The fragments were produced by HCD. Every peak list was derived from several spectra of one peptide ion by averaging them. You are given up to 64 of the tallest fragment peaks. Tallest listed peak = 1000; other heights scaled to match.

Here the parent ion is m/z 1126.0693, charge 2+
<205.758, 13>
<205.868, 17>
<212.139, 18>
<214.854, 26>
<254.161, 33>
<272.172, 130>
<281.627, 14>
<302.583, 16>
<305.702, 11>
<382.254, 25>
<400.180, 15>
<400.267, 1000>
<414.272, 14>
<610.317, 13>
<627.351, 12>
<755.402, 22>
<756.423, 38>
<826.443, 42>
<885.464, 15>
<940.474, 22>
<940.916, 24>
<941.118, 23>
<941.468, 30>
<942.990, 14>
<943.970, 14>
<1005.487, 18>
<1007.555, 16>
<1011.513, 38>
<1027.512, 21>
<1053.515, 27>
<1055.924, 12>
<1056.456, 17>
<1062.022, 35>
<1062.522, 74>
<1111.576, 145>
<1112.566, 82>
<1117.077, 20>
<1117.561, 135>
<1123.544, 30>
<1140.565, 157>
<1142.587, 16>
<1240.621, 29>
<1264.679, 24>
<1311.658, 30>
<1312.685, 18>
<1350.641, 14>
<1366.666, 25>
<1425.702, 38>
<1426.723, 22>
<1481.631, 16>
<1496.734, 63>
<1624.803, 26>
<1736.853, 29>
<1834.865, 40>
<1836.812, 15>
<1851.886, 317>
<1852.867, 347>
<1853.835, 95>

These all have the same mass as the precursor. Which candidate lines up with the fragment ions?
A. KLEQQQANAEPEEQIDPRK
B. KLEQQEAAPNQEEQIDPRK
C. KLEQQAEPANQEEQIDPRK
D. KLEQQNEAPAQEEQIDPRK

Choice A (KLEQQQANAEPEEQIDPRK). b and y ions matched in the spectrum: 20 for A, 11 for B, 11 for C and 12 for D.

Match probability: 99%
Peak identities: 400.27 is y3 | 756.42 is y6 | 885.46 is y7 | 1111.58 is y9 | 1240.62 is y10 | 1311.66 is y11 | 1425.70 is y12 | 1496.73 is y13 | 1624.80 is y14 | 1005.49 is y17++ | 1062.02 is y18++ | 627.35 is b5 | 755.40 is b6 | 826.44 is b7 | 940.47 is b8 | 1011.51 is b9 | 1140.57 is b10 | 1366.67 is b12 | 1736.85 is b15 | 1851.89 is b16 | 382.25 is y3-H2O | 1053.52 is y18-NH3++ | 610.32 is b5-NH3 | 1123.54 is b10-NH3 | 1834.87 is b16-NH3 | 1112.57 is a10 | 1117.08 is parent-H2O++ | 1117.56 is parent-NH3++ | 254.16 is PR internal | 1062.52 is y18++ isotope | 1426.72 is y12 isotope | 1852.87 is b16 isotope